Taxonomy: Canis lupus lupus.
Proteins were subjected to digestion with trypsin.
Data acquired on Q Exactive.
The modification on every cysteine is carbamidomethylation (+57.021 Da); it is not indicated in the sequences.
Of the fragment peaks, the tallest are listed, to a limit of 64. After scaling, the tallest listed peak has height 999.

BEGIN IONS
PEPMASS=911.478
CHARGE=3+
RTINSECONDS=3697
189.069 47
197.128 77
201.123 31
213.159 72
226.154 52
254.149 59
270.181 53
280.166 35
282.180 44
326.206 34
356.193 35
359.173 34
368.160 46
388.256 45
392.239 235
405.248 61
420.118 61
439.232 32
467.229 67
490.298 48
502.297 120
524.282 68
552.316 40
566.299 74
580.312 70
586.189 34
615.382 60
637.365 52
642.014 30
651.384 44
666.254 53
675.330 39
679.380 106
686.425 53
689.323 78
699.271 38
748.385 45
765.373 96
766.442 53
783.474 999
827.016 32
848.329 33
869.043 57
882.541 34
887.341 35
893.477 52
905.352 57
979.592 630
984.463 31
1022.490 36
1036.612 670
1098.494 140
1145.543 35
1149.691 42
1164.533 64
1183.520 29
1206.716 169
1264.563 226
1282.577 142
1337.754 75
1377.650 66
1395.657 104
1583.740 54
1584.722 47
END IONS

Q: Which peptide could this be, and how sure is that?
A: IVGYFVSGCDPSIMGIGPVPAINGALK (confidence 0.99)

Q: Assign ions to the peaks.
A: 388.26 (y(4)), 502.30 (y(5)), 615.38 (y(6)), 686.43 (y(7)), 783.47 (y(8)), 392.24 (y(8)++), 882.54 (y(9)), 979.59 (y(10)), 490.30 (y(10)++), 1036.61 (y(11)), 1149.69 (y(12)), 1206.72 (y(13)), 1337.75 (y(14)), 213.16 (b(2)), 270.18 (b(3)), 580.31 (b(5)), 679.38 (b(6)), 1098.49 (b(10)), 1282.58 (b(12)), 1395.66 (b(13)), 766.44 (y(8)-NH3), 1264.56 (b(12)-H2O), 1377.65 (b(13)-H2O), 552.32 (a(5)), 651.38 (a(6)), 189.07 (MG internal), 197.13 (PV internal), 201.12 (SI internal), 254.15 (GPV internal), 282.18 (PAI internal), 356.19 (AING internal), 359.17 (MGIG internal), 368.16 (GYF internal), 420.12 (SGCD internal), 467.23 (VGYF internal), 524.28 (PAINGA internal)

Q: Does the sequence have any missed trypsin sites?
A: No site was missed.

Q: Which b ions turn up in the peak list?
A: b2, b3, b5, b6, b10, b12 and b13.

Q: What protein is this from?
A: Acetyl-CoA acyltransferase 2 (ACAA2, A0A8C0M0D8), residues 279 to 305; it is shared, with other genes numbering 3.

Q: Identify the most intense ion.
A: m/z 783.474 corresponds to y(8), i.e. the last 8 residues (PAINGALK), charge 1+.